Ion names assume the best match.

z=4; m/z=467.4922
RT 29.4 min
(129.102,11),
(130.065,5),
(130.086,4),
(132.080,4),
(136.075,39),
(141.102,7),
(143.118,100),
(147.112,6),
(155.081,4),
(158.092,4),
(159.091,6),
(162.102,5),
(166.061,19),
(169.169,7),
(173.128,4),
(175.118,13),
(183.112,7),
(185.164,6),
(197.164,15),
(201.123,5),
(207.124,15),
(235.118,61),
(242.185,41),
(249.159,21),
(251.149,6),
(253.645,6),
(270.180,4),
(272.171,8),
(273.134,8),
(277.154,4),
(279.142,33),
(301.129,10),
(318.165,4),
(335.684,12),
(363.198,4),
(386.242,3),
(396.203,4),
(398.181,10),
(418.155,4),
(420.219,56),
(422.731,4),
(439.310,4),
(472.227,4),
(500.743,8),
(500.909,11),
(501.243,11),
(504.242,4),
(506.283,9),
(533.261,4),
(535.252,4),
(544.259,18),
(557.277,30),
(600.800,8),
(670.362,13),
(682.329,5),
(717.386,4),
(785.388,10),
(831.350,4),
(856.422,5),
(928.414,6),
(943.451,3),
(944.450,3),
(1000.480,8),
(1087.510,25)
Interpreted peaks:
175.118  y1 +R
363.198  y3 +ST
420.219  y4 +G
557.277  y5 +H
279.142  y5++
670.362  y6 +L
335.684  y6++
785.388  y7 +D
856.422  y8 +A
943.451  y9 +S
472.227  y9++
1000.480  y10 +G
500.743  y10++
1087.510  y11 +S
544.259  y11++
600.800  y12++ +I
682.329  y13++ +Y
500.909  y14+++ +H
533.261  y15+++ +P
270.180  b2 +(cam)-LV
158.092  y1-NH3
535.252  y11-H2O++
143.118  a1
242.185  a2
173.128  internal IS-CO
183.112  internal IS-H2O
201.123  internal IS
207.124  internal PH-CO
235.118  internal PH
249.159  internal YI-CO
251.149  internal LH
273.134  internal HY-CO
277.154  internal YI
301.129  internal HY
398.181  internal PHY
501.243  internal HYIS
136.075  immonium Y
944.450  y9 13C
First choice: (cam)-LVPHYISGSADLHGSTR (tentative) / LVPH(cam)YISGSADLHGSTR (speculative)
Positional isomers that this scan does not fully resolve.

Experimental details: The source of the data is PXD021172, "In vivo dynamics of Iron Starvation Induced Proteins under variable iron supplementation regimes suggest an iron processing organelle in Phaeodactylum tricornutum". The sample was taken from Phaeodactylum tricornutum. Recorded for this sample: material: cells. Digestion of the proteins employed trypsin. Source instrument: Q Exactive Plus.